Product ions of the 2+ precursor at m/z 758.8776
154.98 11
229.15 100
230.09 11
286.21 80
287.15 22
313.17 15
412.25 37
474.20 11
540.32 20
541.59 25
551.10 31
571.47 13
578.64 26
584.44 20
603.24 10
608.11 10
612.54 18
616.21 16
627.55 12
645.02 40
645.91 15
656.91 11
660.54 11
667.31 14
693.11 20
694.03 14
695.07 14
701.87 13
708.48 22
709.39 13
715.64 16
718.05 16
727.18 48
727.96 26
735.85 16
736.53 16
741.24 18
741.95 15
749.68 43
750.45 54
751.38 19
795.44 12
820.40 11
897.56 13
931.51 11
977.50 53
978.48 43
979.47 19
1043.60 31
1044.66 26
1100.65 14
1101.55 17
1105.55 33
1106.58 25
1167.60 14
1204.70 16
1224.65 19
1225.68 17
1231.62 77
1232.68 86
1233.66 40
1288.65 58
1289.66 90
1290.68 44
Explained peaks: {"y2 +PL": 229.15, "y3 +G": 286.21, "y5 +GM": 474.20, "y10": 977.50, "y11 +K": 1105.55, "y12 +V": 1204.70, "y14++ +PQ": 715.64, "b3 +SPQ": 313.17, "b4 +V": 412.25, "b5 +K": 540.32, "b7 +PA": 708.48, "b8 +S": 795.44, "b10 +TM(+15.99)": 1043.60, "b11 +G": 1100.65, "b11++": 551.10, "b12 +M": 1231.62, "b13 +G": 1288.65, "b13++": 645.02, "y6-H2O or y12++": 603.24, "p-H2O++": 749.68, "b7 isotope": 709.39, "b10 isotope": 1044.66, "y11 isotope": 1106.58}
Interpretation: SPQVKPASTM(+15.99)GMGPL
Estimated confidence: 98%
Modified residues: oxidation on M10; Calculated monoisotopic mass: 1515.7425 Da; From protein: Treacle protein (TCOF1, Q13428); Protein positions: 503-517; Protein's organism: Homo sapiens; Neutral mass: 1515.741 Da; Specificity: one end was not made by the enzyme

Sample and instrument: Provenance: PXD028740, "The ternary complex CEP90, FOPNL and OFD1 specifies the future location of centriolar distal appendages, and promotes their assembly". The sample was prepared from Homo sapiens. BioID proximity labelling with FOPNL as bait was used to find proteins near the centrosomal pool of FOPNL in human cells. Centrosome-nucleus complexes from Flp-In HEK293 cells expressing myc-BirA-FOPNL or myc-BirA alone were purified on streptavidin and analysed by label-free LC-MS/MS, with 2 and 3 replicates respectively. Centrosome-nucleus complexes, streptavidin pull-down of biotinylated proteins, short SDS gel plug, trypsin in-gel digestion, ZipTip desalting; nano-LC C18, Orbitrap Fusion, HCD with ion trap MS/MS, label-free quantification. Recorded for this sample: strain: HEK293 Flp-In T-REx; material: centrosome-nucleus complexes; extract: streptavidin pull-down (BioID). Protease: trypsin. Instrument and fragmentation method: Orbitrap Fusion, CID. Fragment masses are of low resolution, good to about 0.5 m/z.